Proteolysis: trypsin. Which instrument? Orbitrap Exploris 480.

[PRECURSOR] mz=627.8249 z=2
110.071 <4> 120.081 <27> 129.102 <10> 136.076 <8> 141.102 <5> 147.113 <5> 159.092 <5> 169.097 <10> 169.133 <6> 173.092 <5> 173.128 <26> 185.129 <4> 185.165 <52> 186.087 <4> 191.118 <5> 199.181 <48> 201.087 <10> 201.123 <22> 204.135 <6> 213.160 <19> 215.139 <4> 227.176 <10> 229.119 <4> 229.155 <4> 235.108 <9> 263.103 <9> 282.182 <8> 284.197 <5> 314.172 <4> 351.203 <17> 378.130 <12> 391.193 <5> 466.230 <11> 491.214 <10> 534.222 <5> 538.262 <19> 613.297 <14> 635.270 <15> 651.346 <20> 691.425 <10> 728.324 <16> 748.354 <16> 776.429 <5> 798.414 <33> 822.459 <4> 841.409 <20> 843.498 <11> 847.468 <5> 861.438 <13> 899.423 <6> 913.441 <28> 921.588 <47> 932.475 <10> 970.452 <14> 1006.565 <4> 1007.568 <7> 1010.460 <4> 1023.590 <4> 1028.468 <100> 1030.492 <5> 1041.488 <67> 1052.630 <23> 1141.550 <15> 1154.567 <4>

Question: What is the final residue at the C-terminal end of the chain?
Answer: Glutamate, E.

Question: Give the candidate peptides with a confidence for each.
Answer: LIDDFIFSRE
Chance of being right: 0.99

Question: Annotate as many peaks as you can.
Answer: 120.081 imm. F, 199.181 a2, 227.176 b2, 378.130 int(DDF), 391.193 y3, 491.214 int(IDDF), 538.262 y4, 651.346 y5, 798.414 y6, 913.441 y7, 1010.460 y8-H2O, 1028.468 y8, 1141.550 y9

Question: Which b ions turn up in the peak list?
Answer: b2.

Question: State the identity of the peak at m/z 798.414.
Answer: The peak at m/z 798.414 is assigned to y6, which represents the last 6 residues (FIFSRE), charge 1+.